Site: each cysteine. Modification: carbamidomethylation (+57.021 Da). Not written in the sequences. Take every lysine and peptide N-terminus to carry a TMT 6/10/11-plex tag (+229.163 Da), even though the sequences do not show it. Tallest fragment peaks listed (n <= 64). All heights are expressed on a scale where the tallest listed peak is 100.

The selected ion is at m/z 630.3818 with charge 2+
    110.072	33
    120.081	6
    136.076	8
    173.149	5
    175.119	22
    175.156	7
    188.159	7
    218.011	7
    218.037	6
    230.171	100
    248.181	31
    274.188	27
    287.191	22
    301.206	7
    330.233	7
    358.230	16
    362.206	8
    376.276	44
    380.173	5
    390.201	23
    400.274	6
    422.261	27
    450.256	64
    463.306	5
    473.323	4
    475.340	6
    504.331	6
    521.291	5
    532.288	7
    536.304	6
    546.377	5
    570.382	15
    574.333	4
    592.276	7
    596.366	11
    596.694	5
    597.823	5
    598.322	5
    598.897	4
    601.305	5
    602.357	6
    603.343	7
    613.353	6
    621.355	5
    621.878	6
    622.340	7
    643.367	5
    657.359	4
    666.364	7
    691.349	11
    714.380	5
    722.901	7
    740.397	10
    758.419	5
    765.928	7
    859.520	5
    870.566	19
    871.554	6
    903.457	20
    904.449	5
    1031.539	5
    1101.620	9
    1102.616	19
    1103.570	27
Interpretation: CPNLAVK
P(correct): 95%
Molecular formula: C50[13C]8H100N12[15N]2O14S
Calculated mass: 1258.7473 Da
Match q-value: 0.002
Observed mass: 1258.749 Da
Residues the ladder does not order: P2-N3
Assignments: 230.171 [cleaved tag]; 330.233 [y4++]; 362.206 [a1+]; 376.276 [y1+]; 390.201 [b1+]; 475.340 [y2+]; 546.377 [y3+]; 601.305 [b3+]; 621.878 [p-NH3++]; 714.380 [b4+]; 870.566 [y6+]

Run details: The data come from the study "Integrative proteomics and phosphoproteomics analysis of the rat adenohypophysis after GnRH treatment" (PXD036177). Sample organism: Rattus norvegicus. Enzyme used for proteolysis: trypsin. The peptide ions were fragmented by HCD; the mass spectrometer was Q Exactive HF.